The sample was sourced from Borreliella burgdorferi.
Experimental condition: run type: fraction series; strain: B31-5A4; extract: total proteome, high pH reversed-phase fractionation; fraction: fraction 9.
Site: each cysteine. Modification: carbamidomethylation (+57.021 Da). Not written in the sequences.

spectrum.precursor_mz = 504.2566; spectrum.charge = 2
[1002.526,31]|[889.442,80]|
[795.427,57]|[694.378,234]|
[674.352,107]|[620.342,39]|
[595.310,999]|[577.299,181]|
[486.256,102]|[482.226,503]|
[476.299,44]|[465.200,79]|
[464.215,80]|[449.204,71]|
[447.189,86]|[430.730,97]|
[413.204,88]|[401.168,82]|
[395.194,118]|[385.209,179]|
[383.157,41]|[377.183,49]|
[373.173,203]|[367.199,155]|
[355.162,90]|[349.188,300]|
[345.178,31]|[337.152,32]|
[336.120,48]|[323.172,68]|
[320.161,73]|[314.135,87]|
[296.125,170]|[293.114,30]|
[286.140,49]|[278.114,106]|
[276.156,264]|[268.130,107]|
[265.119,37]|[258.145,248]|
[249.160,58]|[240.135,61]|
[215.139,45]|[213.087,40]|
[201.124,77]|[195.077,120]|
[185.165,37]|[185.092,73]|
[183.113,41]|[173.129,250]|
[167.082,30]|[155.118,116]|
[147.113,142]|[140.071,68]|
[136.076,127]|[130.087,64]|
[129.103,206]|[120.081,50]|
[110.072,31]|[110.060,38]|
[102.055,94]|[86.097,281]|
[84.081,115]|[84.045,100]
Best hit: KEN[Deamidated]INFNK [likely]; else KENINFN[Deamidated]K [unlikely]
Peak identities (best match): 147.11 y1, 258.15 b2, 373.17 b3, 486.26 b4, 129.10 y1-H2O, 130.09 y1-NH3, 240.14 b2-H2O, 355.16 b3-H2O, 345.18 a3, 84.05 Imm-E-H2O, 84.08 Imm-K-NH3, 86.10 Imm-L/I, 102.06 Imm-E, 120.08 Imm-F